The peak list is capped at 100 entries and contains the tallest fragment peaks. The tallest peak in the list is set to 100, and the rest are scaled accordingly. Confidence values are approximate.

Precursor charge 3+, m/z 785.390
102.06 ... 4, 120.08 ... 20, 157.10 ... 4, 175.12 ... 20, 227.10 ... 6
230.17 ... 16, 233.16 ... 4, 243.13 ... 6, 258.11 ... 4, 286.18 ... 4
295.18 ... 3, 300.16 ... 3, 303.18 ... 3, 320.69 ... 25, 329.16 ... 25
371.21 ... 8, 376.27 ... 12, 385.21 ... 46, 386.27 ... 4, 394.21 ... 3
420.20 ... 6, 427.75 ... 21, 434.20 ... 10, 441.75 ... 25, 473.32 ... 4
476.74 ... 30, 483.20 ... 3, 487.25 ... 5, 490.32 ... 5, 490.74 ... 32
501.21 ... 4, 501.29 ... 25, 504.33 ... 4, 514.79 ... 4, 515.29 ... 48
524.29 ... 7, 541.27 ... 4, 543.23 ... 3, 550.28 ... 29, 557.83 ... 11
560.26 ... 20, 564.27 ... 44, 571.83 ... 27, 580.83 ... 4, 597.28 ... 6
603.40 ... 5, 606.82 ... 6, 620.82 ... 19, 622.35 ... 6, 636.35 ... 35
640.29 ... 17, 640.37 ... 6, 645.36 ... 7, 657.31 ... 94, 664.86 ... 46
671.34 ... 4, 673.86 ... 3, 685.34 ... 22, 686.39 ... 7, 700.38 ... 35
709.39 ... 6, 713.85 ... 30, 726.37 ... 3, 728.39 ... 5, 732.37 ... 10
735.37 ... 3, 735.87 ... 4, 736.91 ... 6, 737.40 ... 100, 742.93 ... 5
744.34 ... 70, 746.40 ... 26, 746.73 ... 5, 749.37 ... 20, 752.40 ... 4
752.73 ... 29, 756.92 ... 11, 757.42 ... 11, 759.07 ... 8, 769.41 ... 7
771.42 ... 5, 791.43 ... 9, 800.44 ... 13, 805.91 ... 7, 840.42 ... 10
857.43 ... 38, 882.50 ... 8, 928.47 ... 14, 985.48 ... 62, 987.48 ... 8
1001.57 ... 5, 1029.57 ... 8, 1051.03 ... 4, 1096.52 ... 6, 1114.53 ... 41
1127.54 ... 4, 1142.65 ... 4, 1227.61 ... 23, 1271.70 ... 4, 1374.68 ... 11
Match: [TMT6plex]-RQGS[Phospho]ELFLEGALSPPC[Carbamidomethyl]QR - 99%
Modifications: a TMT 6/10/11-plex tag on the N-terminus, phosphorylation on S4 and carbamidomethylation on C16
Intensity explained: 70%
Backbone bonds with an ion: 14 of 17
Species: Danio rerio
Precursor neutral mass: 2353.148 Da
Interpreted peaks: 102.06 [immonium E], 120.08 [immonium F], 175.12 [y1], 230.17 [intact tag], 243.13 [EL internal], 258.11 [EGA internal], 286.18 [b3++], 300.16 [LEG internal], 303.18 [y2], 320.69 [b4-H3PO4++], 329.16 [y5++], 385.21 [b5-H3PO4++], 386.27 [b1], 434.20 [b5++], 441.75 [b6-H3PO4++], 483.20 [PPC[Carbamidomethyl]Q internal], 490.74 [b6++], 515.29 [b7-H3PO4++], 543.23 [y4-NH3], 560.26 [y4], 564.27 [b7++], 571.83 [b8-H3PO4++], 620.82 [b8++], 636.35 [b9-H3PO4++], 640.29 [y5-NH3], 640.37 [b4-H3PO4], 657.31 [y5], 664.86 [b10-H3PO4++], 685.34 [b9++], 700.38 [b11-H3PO4++], 713.85 [b10++], 735.87 [y13-NH3++], 744.34 [y6], 749.37 [b11++], 752.73 [prec-H3PO4+++], 756.92 [b12-H3PO4++], 757.42 [b12-H3PO4++ isotope], 769.41 [b5-H3PO4], 800.44 [b13-H3PO4++], 805.91 [b12++], 857.43 [y7], 882.50 [b6-H3PO4], 928.47 [y8], 985.48 [y9], 1029.57 [b7-H3PO4], 1096.52 [y10-H2O], 1114.53 [y10], 1127.54 [b7], 1142.65 [b8-H3PO4], 1227.61 [y11], 1271.70 [b9-H3PO4], 1374.68 [y12]

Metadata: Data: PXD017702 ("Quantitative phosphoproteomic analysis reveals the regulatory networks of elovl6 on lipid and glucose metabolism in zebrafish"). Biological source: Danio rerio. The sample: material: liver; extract: IMAC phosphopeptide enrichment; tmt mix: wild type and elovl6 knockout livers. Digestion protease: trypsin. Mass spectrometer: Q Exactive Plus. Fragmentation method: HCD.